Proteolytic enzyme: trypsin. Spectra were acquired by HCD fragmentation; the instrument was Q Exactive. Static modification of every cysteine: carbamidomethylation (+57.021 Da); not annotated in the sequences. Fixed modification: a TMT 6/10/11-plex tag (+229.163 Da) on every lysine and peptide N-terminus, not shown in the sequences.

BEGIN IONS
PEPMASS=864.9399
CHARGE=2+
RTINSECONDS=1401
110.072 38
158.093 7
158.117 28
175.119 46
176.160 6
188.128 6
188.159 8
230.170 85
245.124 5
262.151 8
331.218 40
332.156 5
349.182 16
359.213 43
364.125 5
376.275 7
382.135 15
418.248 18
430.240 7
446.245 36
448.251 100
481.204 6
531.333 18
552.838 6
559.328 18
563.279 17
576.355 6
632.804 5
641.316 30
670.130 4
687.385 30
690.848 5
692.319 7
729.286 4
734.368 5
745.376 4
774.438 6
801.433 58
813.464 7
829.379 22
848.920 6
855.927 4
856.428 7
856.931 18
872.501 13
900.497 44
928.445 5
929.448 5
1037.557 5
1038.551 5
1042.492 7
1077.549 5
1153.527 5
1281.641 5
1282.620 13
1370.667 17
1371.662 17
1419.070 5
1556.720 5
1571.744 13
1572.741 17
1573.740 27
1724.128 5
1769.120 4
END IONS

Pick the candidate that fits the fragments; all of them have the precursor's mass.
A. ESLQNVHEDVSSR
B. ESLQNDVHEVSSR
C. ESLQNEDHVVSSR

It is A, ESLQNVHEDVSSR.

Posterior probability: 99%
Ion assignments: 110.072 imm(H); 158.093 y1-NH3+; 175.119 y1+; 230.170 tag ion; 245.124 y2-NH3+; 262.151 y2+; 331.218 a1+; 332.156 y3-NH3+; 349.182 y3+; 359.213 b1+; 364.125 int(HED-H2O); 382.135 int(HED); 418.248 a2+; 430.240 y4-H2O+; 446.245 b2+; 448.251 y4+; 481.204 int(VHED); 531.333 a3+; 559.328 b3+; 563.279 y5+; 632.804 b9-NH3++; 641.316 b9++; 687.385 b4+; 690.848 b10++; 692.319 y6+; 734.368 b11++; 801.433 b5+; 829.379 y7+; 855.927 prec-H2O++; 856.428 prec-NH3++; 872.501 a6+; 900.497 b6+; 928.445 y8+; 929.448 y8+ isotope; 1037.557 b7+; 1042.492 y9+; 1153.527 y10-NH3+; 1370.667 y12+; 1371.662 y12+ isotope